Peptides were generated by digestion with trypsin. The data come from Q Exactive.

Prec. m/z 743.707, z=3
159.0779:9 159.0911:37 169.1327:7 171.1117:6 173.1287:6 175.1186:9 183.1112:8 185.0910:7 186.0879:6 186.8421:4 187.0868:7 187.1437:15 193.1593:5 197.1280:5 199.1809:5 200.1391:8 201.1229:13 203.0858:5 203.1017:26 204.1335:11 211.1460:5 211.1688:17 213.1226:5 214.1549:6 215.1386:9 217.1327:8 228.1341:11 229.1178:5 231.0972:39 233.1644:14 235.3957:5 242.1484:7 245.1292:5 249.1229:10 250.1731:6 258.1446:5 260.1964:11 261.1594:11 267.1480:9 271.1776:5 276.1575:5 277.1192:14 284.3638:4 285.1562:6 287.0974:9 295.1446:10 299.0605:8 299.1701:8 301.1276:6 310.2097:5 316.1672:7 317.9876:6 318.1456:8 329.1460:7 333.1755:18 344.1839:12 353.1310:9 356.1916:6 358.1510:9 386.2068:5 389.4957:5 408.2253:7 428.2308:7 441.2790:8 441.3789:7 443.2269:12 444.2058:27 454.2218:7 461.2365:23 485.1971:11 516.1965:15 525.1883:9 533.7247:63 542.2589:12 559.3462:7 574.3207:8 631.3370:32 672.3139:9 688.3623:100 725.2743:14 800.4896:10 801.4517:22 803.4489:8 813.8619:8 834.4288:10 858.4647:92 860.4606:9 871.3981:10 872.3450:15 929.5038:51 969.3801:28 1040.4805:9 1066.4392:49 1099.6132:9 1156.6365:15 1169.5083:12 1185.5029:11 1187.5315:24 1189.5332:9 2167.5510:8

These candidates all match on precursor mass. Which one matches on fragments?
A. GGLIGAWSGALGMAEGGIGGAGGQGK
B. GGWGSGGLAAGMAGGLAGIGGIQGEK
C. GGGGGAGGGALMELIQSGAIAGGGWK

Option: B; peptide: GGWGSGGLAAGMAGGLAGIGGIQGEK. Matches (b and y ions) = 3 for A, 16 for B and 0 for C.

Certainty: 99%
Peak labels: 276.1575: y2; 333.1755: y3; 461.2365: y4; 574.3207: y5; 631.3370: y6; 688.3623: y7; 801.4517: y8; 858.4647: y9; 929.5038: y10; 1099.6132: y12; 1156.6365: y13; 301.1276: b3; 358.1510: b4; 672.3139: b8; 871.3981: b11; 1187.5315: b15; 258.1446: y2-18; 443.2269: y4-18; 444.2058: y4-17; 1169.5083: b15-18; 186.0879: internal-AGG; 228.1341: internal-GGL; 242.1484: internal-GLA; 285.1562: internal-GIGG; 299.1701: internal-GIQ; 356.1916: internal-GGIQ; 159.0911: immonium W